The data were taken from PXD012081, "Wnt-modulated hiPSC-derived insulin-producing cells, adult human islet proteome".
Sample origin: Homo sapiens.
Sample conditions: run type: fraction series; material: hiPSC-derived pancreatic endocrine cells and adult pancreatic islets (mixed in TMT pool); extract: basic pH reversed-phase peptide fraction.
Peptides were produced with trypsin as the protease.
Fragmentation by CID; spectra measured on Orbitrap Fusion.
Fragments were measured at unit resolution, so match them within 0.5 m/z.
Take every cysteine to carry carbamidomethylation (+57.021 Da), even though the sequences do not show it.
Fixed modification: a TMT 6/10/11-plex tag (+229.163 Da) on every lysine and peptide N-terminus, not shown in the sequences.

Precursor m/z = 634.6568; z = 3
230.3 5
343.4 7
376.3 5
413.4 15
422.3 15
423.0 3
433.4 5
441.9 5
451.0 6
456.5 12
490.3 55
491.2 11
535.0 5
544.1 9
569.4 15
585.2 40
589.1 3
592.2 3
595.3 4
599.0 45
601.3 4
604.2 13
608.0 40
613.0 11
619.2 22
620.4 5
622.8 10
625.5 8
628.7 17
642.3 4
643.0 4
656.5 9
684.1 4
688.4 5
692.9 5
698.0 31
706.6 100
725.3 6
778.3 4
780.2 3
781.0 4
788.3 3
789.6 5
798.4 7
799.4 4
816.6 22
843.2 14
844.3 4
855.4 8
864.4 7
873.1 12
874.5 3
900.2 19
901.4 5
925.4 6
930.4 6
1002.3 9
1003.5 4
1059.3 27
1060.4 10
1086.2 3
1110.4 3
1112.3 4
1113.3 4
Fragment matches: b1 343.4, y7-H2O 2+ 413.4, y7 2+ 422.3, y8 2+ 451.0, b2 456.5, y4 490.3, y4 M+1 491.2, y9 2+ 544.1, b3 569.4, b8 2+ 599.0, y5-H2O 601.3, y5 619.2, y5 M+1 620.4, b9 2+ 642.3, b4 656.5, y6-H2O 688.4, b10-H2O 2+ 698.0, y6 or b10 2+ 706.6, b5 816.6, y7 843.2, y7 M+1 844.3, b13 2+ 864.4, y8 900.2, y8 M+1 901.4, b6 1002.3, b6 M+1 1003.5
Best match: LLISCWGHSEPSMR
Certainty: 0.99
Mods: only the fixed ones; Formula: C80[13C]4H133N22[15N]O23S2; Calculated monoisotopic mass: 1900.9491 Da; Mass error: -0.3 ppm; Bonds covered: 11 of 13; Neutral mass: 1900.949 Da